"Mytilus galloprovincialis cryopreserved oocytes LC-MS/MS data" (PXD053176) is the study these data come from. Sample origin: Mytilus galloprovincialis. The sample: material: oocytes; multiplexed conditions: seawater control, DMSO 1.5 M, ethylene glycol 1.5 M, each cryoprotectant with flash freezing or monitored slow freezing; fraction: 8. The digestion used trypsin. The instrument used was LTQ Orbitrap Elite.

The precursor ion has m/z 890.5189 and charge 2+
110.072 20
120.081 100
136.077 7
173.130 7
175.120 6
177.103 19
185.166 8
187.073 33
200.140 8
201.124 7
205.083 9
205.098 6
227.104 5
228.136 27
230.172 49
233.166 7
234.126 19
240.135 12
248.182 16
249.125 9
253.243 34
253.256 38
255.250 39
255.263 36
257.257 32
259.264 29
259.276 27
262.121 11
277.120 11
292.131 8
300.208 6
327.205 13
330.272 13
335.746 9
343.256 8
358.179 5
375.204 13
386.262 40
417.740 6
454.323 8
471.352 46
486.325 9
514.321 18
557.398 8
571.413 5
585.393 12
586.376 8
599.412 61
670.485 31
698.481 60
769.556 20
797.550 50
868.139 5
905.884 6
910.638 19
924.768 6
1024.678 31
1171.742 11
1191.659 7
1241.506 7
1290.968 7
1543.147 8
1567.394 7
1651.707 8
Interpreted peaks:
  205.083 y(2)
  471.352 b(2)
  599.412 b(3)
  698.481 b(4)
  797.550 b(5)
  910.638 b(6)
  1024.678 b(7)
  1171.742 b(8)
  586.376 b(8)^2
  187.073 y(2)-H2O
  454.323 b(2)-NH3
  571.413 a(3)
  670.485 a(4)
  769.556 a(5)
  292.131 internal SGF
  327.205 internal QVV
  375.204 internal LNF
  585.393 internal K(tmt)QV
  120.081 immonium F
  230.172 whole tag
Putative IDs: {"LK(tmt)QVVLNFLSGFEG": "firm"}
Modifications: a TMT 6/10/11-plex tag on K2
Theoretical neutral mass: 1779.0134 Da
Mass error: +5.6 ppm
Intensity explained: 48%
Bond coverage: 8 of 13
From protein: ATP synthase subunit alpha (MGAL_10B056553, A0A8B6CRC1)
Residues: 538-551
Species: Mytilus galloprovincialis
Measured neutral mass: 1779.023 Da